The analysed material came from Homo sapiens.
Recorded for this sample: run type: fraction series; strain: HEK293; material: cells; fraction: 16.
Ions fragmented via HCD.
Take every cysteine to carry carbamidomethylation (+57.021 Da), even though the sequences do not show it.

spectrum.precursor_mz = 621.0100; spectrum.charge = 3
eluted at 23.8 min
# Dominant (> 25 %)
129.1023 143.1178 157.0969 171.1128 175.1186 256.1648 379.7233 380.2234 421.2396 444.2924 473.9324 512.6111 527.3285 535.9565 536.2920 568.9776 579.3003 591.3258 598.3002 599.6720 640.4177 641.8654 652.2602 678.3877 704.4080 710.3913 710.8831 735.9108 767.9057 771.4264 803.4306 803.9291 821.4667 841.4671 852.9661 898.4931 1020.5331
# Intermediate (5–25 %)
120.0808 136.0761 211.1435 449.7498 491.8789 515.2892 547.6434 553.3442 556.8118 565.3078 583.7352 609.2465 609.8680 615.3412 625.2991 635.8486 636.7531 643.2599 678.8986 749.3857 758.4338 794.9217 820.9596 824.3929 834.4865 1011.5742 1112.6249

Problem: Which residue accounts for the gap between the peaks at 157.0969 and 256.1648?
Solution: For a gap of 99.0679, the match is valine (V), with residue mass 99.0684.

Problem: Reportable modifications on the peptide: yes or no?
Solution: Yes, the following: oxidation on M14.

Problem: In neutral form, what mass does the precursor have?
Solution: First m/z − 1.00728, then × 3: 1860.008 Da.

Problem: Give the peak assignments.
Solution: 175.1186 is y1+ +R, 444.2924 is y4+ +GVL, 591.3258 is y5+ +M[+15.9949], 704.4080 is y6+ +L, 841.4671 is y7+ +H, 421.2396 is y7++, 898.4931 is y8+ +G, 449.7498 is y8++, 1011.5742 is y9+ +L, 1112.6249 is y10+ +T, 556.8118 is y10++, 641.8654 is y12++ +GL, 710.3913 is y13++ +H, 767.9057 is y14++ +D, 803.4306 is y15++ +A, 535.9565 is y15+++, 852.9661 is y16++ +V, 568.9776 is y16+++, 157.0969 is b2+ +GV, 256.1648 is b3+ +V, 749.3857 is b8+, 1020.5331 is b11+ +TLG, 579.3003 is b12++ +H, 635.8486 is b13++ +L, 527.3285 is y5-CH4SO+, 834.4865 is y8-CH4SO+, 609.8680 is y12-CH4SO++, 735.9108 is y14-CH4SO++, 771.4264 is y15-CH4SO++, 794.9217 is y15-NH3++, 820.9596 is y16-CH4SO++, 129.1023 is a2+, 599.6720 is precursor-CH4SO+++, 615.3412 is precursor-NH3+++, 143.1178 is int(VA-CO), 171.1128 is int(VA), 536.2920 is y15+++ 13C, 803.9291 is y15++ 13C, 821.4667 is y16-CH4SO++ 13C

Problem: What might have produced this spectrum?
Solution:
1) GVVADHGLTLGHLM[+15.9949]GVLR - near certain